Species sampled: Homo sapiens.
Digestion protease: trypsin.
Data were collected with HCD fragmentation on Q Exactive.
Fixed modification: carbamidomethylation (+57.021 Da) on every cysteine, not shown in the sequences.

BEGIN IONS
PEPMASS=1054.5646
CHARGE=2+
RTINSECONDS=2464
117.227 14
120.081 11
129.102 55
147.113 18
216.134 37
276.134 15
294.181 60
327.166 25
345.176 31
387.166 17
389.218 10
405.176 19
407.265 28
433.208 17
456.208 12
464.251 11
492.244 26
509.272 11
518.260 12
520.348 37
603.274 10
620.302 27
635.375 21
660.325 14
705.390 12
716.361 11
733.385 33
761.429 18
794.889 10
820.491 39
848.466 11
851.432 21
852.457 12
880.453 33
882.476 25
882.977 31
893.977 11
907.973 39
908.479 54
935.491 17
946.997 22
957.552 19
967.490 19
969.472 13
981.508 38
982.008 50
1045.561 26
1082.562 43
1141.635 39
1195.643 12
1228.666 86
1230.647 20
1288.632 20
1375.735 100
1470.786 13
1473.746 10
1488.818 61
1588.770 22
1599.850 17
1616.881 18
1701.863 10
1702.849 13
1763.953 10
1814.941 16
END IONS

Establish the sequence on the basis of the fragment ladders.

The neutral mass is 2107.115 Da for the 2+ precursor at m/z 1054.5646.

The y ions, taken from the C-terminus, build up from water plus a proton (19.018):
y1 147.113: +128.095 = K
y2 294.181: +147.068 = F
y3 407.265: +113.084 = L/I
y4 520.348: +113.083 = L/I
y5 635.375: +115.027 = D
y7 820.491: +185.116 = a gap that could be G + K
y8 957.552: +137.061 = H
y10 1141.635: +184.083 = a gap that could be P + S
y11 1228.666: +87.031 = S
y12 1375.735: +147.069 = F
y13 1488.818: +113.083 = L/I
y14 1616.881: +128.063 = Q
y15 1763.953: +147.072 = F
The whole peptide (MH+) lies 344.17 above the last y ion, matching residues not identified by this step

b series, read from the N-terminus, starting from a proton (1.007):
b2 216.134: +215.127 = a gap that could be K + S
b3 345.176: +129.042 = E
b4 492.244: +147.068 = F
b5 620.302: +128.058 = Q
b6 733.385: +113.083 = L/I
b7 880.453: +147.068 = F
b8 967.490: +87.037 = S
b(n) 1288.632: +321.142 = residues not identified by this step
b(n) 1473.746: +185.114 = a gap that could be G + K
b(n) 1588.770: +115.024 = D
b(n) 1701.863: +113.093 = L/I
b(n) 1814.941: +113.078 = L/I
Step from the last b ion to MH+ less water: 275.17 = a gap that could be F + K

The steps fix [215.127]EFQLFS[184.083]H[185.114]DLLFK, where a mass stands for residues that they leave open. L stands for leucine or isoleucine, which have the same mass.

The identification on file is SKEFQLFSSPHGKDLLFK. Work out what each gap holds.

215.127 = SK (calculated 215.127)
184.083 = SP (calculated 184.085)
185.114 = GK (calculated 185.116)
Calculated mass 2107.110 Da; observed 2107.115 Da.

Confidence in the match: 0.95
Ions assigned:
y1 147.113
y2 294.181
y3 407.265
y4 520.348
y5 635.375
y7 820.491
y8 957.552
y10 1141.635
y11 1228.666
y12 1375.735
y13 1488.818
y14 1616.881
y15 1763.953
y15(2+) 882.476
y16(2+) 946.997
b2 216.134
b3 345.176
b4 492.244
b5 620.302
b6 733.385
b7 880.453
b8 967.490
b11 1288.632
b13 1473.746
b14 1588.770
b14(2+) 794.889
b15 1701.863
b15(2+) 851.432
b16 1814.941
b16(2+) 907.973
b17(2+) 981.508
y1-18 129.102
y14-17 1599.850
b3-18 327.166
b5-17 603.274
b6-17 716.361
a4 464.251
a6 705.390
a7 852.457
prec-18(2+) 1045.561
internal-FQ 276.134
internal-EFQ-18 387.166
internal-FQL 389.218
internal-EFQ 405.176
internal-EFQL 518.260
immonium F 120.081
y15(2+) iso1 882.977
b16(2+) iso1 908.479
b17(2+) iso1 982.008